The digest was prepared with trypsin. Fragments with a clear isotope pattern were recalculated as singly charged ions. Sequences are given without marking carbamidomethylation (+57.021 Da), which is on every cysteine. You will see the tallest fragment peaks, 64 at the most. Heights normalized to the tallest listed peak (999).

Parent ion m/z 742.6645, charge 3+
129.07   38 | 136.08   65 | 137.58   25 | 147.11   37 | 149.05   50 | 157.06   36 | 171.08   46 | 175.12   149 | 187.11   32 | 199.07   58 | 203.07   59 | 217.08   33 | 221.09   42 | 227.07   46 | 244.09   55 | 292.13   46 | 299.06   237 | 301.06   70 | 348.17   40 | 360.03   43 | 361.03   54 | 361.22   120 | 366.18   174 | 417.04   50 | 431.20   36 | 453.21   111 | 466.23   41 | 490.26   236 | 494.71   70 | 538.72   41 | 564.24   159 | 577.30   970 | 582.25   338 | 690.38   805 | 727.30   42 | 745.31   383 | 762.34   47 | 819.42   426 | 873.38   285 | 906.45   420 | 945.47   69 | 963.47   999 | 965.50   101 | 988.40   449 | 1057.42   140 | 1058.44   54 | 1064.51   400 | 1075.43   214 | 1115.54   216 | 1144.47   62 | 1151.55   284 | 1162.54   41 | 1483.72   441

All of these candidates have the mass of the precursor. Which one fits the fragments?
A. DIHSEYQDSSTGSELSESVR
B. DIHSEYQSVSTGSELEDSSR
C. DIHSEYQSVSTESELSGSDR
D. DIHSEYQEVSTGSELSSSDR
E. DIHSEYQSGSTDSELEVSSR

Final answer: A, DIHSEYQDSSTGSELSESVR. The b and y ions that match come to 17 for A, 6 for B, 6 for C, 6 for D and 10 for E.

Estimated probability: 99%
Explained peaks: 175.12 (y1) | 361.22 (y3) | 490.26 (y4) | 577.30 (y5) | 690.38 (y6) | 819.42 (y7) | 906.45 (y8) | 963.47 (y9) | 1151.55 (y11) | 366.18 (b3) | 453.21 (b4) | 582.25 (b5) | 745.31 (b6) | 873.38 (b7) | 988.40 (b8) | 494.71 (b8^2) | 1075.43 (b9) | 945.47 (y9-H2O) | 348.17 (b3-H2O) | 564.24 (b5-H2O) | 727.30 (b6-H2O) | 1057.42 (b9-H2O) | 187.11 (int. SV) | 199.07 (int. SE-H2O) | 203.07 (int. DS) | 217.08 (int. SE) | 244.09 (int. QD) | 136.08 (Imm-Y)